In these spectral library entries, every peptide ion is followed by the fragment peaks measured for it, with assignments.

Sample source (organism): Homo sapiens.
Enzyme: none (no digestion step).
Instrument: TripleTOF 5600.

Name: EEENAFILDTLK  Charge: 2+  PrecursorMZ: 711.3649
120.077;15,
167.080;15,
195.073;19,
213.090;19,
226.076;16,
231.096;29 <a(2)+>,
241.083;48 <b(2)-H2O+>,
259.089;23 <b(2)+>,
330.165;15 <int. LDT>,
361.236;16,
361.252;15 <y(3)+>,
465.321;14,
476.265;42,
476.276;37 <y(4)+>,
476.288;19,
484.166;22 <b(4)-H2O+>,
484.179;19,
555.188;27,
555.200;67 <b(5)-H2O+>,
555.215;56,
555.237;16,
589.350;54 <y(5)+>,
589.363;64,
589.374;36,
589.391;17,
702.435;62 <y(6)+>,
702.449;86,
702.469;31,
849.511;100 <y(7)+>,
849.528;93,
920.537;26 <y(8)+>,
920.555;38,
920.570;30,
1034.592;43 <y(9)+>,
1034.608;21,
1034.623;22,
1163.599;14,
1163.620;33,
1163.639;23 <y(10)+>,
1163.657;40
P(correct): 99%

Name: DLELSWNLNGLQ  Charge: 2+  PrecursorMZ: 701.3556
127.064;18,
147.075;29 <y(1)+>,
199.080;21,
201.126;100 <a(2)+>,
229.121;58 <b(2)+>,
239.173;28,
257.192;47,
271.145;34,
284.110;23,
301.122;23,
317.170;26 <y(3)+>,
337.195;17,
338.135;17,
343.147;17,
358.165;43 <b(3)+>,
365.138;17,
375.154;17,
379.160;17,
397.196;24,
423.219;18,
427.182;18,
449.223;24,
471.245;24 <b(4)+>,
501.316;86,
507.219;21,
540.265;20 <b(5)-H2O+>,
544.294;38 <y(5)+>,
547.217;19,
620.292;20,
627.265;20,
641.315;23 <y(6)-NH3+>,
665.319;19,
844.437;17 <y(7)+>,
849.466;24,
851.412;21,
858.420;48 <b(7)+>,
1124.552;28 <b(10)-H2O+>,
1142.562;22 <b(10)+>,
1591.638;34,
1678.890;17
P(correct): 99%